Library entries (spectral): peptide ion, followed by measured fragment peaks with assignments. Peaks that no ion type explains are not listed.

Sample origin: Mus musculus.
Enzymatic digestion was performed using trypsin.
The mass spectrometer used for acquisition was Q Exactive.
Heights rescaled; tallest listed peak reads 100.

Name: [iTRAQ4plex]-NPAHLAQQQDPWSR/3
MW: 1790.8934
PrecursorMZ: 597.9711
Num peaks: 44
101.071 3 Q immonium
110.071 22 H immonium
145.109 6 whole tag
159.092 2 W immonium
175.119 10 y1
200.103 2 internal AQ
251.150 2 internal HL
256.145 5 internal PW-CO
257.125 2 internal QQ
259.152 13 b1
262.151 5 y2
273.146 2 y4^2
282.654 40 b4^2
284.139 6 internal PW
306.156 4 internal PAH
339.196 15 b5^2
356.205 2 b2
371.171 2 internal PWS
374.715 9 b6^2
399.248 5 a3
419.240 2 internal PAHL
427.242 45 b3
431.204 2 y3-NH3
438.745 5 b7^2
448.231 4 y3
490.277 2 internal PAHLA
502.774 2 b8^2
527.273 4 y4-H2O
528.257 8 y4-NH3
536.307 16 a4
545.284 100 y4
564.302 34 b4
660.311 5 y5
677.386 7 b5
748.423 6 b6
771.344 3 y6-NH3
788.370 7 y6
899.404 4 y7-NH3
916.429 9 y7
1027.462 6 y8-NH3
1044.487 7 y8
1098.500 2 y9-NH3
1115.524 10 y9
1228.610 2 y10
Certainty: 0.99

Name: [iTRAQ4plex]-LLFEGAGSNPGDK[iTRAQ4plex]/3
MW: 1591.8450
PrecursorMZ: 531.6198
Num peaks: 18
120.081 41 F immonium
145.108 35 whole tag
230.198 8 a1
258.193 21 b1
280.662 36 y4^2
291.215 100 y1
371.277 20 b2
406.242 13 y2
463.264 43 y3
490.352 10 a3
518.347 24 b3
560.317 77 y4
647.390 21 b4
704.409 46 b5
775.448 14 b6
832.471 11 b7
901.493 7 b8-H2O
919.501 10 b8
Certainty: 0.99

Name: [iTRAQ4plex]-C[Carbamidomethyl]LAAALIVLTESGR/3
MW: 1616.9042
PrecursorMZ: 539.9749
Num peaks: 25
145.109 10 whole tag
158.092 10 y1-NH3
175.119 26 y1
185.165 10 internal IV-CO
213.160 4 internal IV
232.140 4 y2
302.145 8 y3-NH3
305.140 5 b1
319.172 26 y3
322.672 3 y6-H2O^2
418.224 5 b2
448.214 15 y4
489.261 20 b3
549.262 52 y5
560.298 45 b4
603.340 4 a5
631.335 100 b5
644.336 8 y6-H2O
662.347 53 y6
716.424 6 a6
743.408 7 y7-H2O
744.419 65 b6
761.415 40 y7
857.500 12 b7
874.501 5 y8
Certainty: 0.99

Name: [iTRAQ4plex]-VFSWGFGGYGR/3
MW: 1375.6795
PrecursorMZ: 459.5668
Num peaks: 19
120.081 100 F immonium
136.076 20 Y immonium
145.108 21 whole tag
158.092 9 y1-NH3
159.091 11 W immonium
175.119 35 y1
215.114 7 y2-NH3
216.181 5 a1
232.140 10 y2
244.177 9 b1
378.176 3 y3-NH3
391.247 3 b2
395.203 5 y3
452.225 8 y4
478.277 6 b3
509.246 35 y5
656.316 5 y6
703.365 4 b5-H2O
713.336 6 y7
Certainty: 0.99

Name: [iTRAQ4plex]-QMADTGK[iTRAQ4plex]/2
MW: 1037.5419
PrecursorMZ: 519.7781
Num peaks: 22
145.108 43 whole tag
245.172 16 a1
273.168 45 b1
291.215 41 y1
348.236 40 y2
376.213 3 a2
404.209 12 b2
431.275 4 y3-H2O
447.250 3 a3
449.284 100 y3
475.246 12 b3
510.771 5 precursor-H2O^2
511.266 28 precursor-NH3^2
546.301 3 y4-H2O
564.311 29 y4
573.247 6 b4-NH3
590.273 29 b4
617.338 3 y5-H2O
635.348 41 y5
691.322 3 b5
748.385 2 y6-H2O
766.390 54 y6
Certainty: 0.99